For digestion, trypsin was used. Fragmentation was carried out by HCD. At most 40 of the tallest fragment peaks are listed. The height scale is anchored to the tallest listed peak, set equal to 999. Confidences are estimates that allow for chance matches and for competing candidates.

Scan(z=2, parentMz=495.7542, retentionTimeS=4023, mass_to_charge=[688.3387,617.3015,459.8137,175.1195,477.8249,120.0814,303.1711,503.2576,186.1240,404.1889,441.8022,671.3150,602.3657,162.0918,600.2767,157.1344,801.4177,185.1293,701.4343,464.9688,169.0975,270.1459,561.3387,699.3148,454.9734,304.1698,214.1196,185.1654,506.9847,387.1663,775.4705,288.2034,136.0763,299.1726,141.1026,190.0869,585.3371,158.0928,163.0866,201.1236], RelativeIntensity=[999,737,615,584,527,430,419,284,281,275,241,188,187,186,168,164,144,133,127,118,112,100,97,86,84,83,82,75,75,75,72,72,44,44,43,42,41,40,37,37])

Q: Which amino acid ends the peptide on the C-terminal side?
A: That is arginine (R).

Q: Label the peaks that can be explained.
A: 175.1195 = y1 +R | 404.1889 = y3 +ND | 503.2576 = y4 +V | 617.3015 = y5 +N | 688.3387 = y6 +A | 801.4177 = y7 +L | 190.0869 = b1 +(+42.01)-F | 303.1711 = b2 +L | 158.0928 = y1-NH3 | 387.1663 = y3-NH3 | 600.2767 = y5-NH3 | 671.3150 = y6-NH3 | 162.0918 = a1 | 157.1344 = internal LA-CO | 185.1293 = internal LA | 186.1240 = internal NV-CO | 214.1196 = internal NV | 299.1726 = internal LAN | 120.0814 = Imm-F

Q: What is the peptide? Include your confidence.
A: (+42.01)-FLANVNDR, probability 99%

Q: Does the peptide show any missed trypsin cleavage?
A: No missed sites.

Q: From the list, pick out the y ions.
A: y1, y3, y4, y5, y6 and y7.

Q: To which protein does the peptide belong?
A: High affinity cationic amino acid transporter 1 (SLC7A1, P30825), residues 374 to 381.